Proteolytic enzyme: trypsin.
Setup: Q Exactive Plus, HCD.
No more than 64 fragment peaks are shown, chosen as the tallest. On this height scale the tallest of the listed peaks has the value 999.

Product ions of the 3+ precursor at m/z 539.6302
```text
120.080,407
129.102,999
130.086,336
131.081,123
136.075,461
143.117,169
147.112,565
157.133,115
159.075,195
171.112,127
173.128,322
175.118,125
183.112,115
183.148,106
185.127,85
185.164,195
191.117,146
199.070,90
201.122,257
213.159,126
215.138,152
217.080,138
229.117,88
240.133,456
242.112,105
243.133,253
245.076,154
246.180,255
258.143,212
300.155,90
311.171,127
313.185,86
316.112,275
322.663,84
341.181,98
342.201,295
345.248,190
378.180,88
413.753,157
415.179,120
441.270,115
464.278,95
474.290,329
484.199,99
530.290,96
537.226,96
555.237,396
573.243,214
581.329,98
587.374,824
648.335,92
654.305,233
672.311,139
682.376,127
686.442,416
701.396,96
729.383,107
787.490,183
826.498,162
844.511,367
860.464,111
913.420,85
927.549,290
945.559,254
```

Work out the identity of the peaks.
147.112 y1
246.180 y2
345.248 y3
173.128 y3(2+)
474.290 y4
587.374 y5
686.442 y6
787.490 y7
844.511 y8
945.559 y9
258.143 b2
573.243 b5
672.311 b6
129.102 y1-18
130.086 y1-17
826.498 y8-18
413.753 y8-18(2+)
927.549 y9-18
464.278 y9-18(2+)
240.133 b2-18
484.199 b4-18
555.237 b5-18
654.305 b6-18
378.180 b7-18(2+)
913.420 b9-18
131.081 int(TG-28)
143.117 int(AV-28)
159.075 int(TG)
171.112 int(AV)
183.112 int(VT-18)
185.164 int(VI-28)
201.122 int(VT)
213.159 int(VI)
215.138 int(IE-28)
217.080 int(DE-28)
229.117 int(EV)
243.133 int(IE)
245.076 int(DE)
300.155 int(EAV)
316.112 int(DEA)
342.201 int(VIE)
415.179 int(DEAV)
441.270 int(VIEV)

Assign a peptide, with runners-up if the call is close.
EKDEAVTGTVIEVVK (confidence 99%)

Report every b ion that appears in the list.
b2, b5 and b6.